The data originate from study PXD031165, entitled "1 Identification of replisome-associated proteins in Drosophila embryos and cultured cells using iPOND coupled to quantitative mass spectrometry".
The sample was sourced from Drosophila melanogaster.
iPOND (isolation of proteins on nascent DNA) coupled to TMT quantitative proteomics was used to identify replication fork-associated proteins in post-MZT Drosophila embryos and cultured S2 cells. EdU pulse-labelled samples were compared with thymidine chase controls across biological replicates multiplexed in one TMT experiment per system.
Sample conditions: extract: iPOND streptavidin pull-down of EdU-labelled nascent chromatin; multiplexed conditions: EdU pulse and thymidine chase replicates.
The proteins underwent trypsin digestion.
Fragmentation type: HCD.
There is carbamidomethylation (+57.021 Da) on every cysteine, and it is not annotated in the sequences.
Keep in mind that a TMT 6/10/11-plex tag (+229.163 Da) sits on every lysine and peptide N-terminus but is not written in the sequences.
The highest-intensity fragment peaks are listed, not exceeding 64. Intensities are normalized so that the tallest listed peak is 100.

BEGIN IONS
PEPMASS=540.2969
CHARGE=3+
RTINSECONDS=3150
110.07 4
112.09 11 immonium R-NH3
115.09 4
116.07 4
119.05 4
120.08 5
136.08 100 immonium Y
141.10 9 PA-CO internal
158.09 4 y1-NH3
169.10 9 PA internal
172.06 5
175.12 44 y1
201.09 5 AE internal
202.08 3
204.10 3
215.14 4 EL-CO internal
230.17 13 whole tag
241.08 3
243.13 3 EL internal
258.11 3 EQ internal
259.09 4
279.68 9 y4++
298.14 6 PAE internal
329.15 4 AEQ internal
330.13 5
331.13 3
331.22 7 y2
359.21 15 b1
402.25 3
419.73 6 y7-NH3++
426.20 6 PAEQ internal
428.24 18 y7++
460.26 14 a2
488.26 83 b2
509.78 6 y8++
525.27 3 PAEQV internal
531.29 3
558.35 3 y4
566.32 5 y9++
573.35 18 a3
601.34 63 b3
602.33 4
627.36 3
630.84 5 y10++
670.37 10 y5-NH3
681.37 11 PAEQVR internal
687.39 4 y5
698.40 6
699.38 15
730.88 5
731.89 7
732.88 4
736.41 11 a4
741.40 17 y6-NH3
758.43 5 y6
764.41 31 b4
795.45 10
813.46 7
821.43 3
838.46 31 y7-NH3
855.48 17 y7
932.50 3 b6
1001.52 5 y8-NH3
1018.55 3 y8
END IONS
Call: EELYPAEQVRR
Conf.: 0.99
Precursor mass error: +0.7 ppm
Intensity explained: 85%
Bond coverage: 9 of 10
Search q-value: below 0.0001
From protein: Short-chain specific acyl-CoA dehydrogenase, mitochondrial (Dmel\CG4860, Q9VGC2)